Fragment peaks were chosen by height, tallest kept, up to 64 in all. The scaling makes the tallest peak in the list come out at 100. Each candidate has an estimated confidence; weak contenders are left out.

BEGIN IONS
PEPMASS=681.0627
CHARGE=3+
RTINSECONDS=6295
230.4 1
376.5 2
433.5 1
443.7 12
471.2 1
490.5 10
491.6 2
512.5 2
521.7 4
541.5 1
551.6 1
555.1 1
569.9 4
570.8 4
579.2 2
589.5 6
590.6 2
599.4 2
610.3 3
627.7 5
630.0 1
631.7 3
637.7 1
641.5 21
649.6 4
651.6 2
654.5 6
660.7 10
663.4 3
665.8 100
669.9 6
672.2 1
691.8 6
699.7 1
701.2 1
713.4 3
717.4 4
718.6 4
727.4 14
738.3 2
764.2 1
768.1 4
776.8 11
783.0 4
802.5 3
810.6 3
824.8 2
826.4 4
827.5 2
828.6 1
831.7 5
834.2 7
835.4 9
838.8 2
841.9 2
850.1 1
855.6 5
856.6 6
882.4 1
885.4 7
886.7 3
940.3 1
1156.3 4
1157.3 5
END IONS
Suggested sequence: (+229.16)-TPLTALNTDPAGAVNK(+229.16)
Certainty: high, 99%
Modifications: a TMT 6/10/11-plex tag on the N-terminus and a TMT 6/10/11-plex tag on K16
Chemical formula: C84[13C]8H155N21[15N]2O28
Intensity explained: 18%
Bond coverage: 6 of 15
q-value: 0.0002
Taxon: Homo sapiens
Neutral mass: 2040.166 Da
Labelled peaks:
| m/z | ion |
|---|---|
| 443.7 | y7++ |
| 490.5 | y2 |
| 491.6 | y2 13C |
| 569.9 | b9-H2O++ |
| 589.5 | y3 |
| 590.6 | y3 13C |
| 713.4 | b5 |
| 717.4 | y5 |
| 776.8 | b14++ |
| 826.4 | b6 |
| 827.5 | b6 13C |
| 885.4 | y7 |

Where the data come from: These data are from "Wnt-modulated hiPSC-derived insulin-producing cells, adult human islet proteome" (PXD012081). Sample from Homo sapiens. Sample details: run type: fraction series; material: hiPSC-derived pancreatic endocrine cells and adult pancreatic islets (mixed in TMT pool); extract: basic pH reversed-phase peptide fraction. Cleaved with trypsin. Mass spectrometer Orbitrap Fusion, fragmentation CID. Fragment masses are of low resolution, good to about 0.5 m/z.